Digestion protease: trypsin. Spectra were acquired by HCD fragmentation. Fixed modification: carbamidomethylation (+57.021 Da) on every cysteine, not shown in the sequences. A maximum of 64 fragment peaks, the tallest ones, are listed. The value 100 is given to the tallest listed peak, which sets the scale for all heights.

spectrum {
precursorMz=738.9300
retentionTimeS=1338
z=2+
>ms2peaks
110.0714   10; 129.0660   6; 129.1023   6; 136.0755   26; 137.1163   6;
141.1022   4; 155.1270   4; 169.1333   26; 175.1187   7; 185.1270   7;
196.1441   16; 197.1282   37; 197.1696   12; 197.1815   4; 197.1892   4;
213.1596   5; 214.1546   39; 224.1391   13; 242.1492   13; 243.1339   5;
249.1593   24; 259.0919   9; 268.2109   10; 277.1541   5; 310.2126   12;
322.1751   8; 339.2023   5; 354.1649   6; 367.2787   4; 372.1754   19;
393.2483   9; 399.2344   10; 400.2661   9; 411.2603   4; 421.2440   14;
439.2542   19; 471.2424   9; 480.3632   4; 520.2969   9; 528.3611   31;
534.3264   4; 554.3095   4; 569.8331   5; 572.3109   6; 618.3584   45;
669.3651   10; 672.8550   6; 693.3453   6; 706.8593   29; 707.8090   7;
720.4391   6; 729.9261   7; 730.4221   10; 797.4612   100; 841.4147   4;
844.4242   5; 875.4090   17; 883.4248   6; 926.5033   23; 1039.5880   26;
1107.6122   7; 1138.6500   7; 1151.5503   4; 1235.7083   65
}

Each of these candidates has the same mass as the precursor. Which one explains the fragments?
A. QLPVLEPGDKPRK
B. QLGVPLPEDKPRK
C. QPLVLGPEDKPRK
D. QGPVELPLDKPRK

Which one? A, QLPVLEPGDKPRK. Matched b and y ion counts: 13 for A, 5 for B, 8 for C and 2 for D.

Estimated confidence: 0.99
Fragment annotation: 129.1023 is y1-H2O+ | 169.1333 is internal-PV-CO | 197.1282 is internal-PV | 213.1596 is internal-VL | 214.1546 is a2+ | 224.1391 is b2-H2O+ | 242.1492 is b2+ | 243.1339 is internal-LE | 310.2126 is internal-LPV | 322.1751 is b3-NH3+ | 339.2023 is b3+ | 399.2344 is y7++ | 400.2661 is y3+ | 421.2440 is b4-NH3+ | 439.2542 is internal-PVLE | 520.2969 is y9++ | 528.3611 is y4+ | 534.3264 is b5-NH3+ | 569.8331 is y10++ | 618.3584 is y11++ | 729.9261 is prec-H2O++ | 730.4221 is prec-NH3++ | 797.4612 is y7+ | 926.5033 is y8+ | 1039.5880 is y9+ | 1138.6500 is y10+ | 1235.7083 is y11+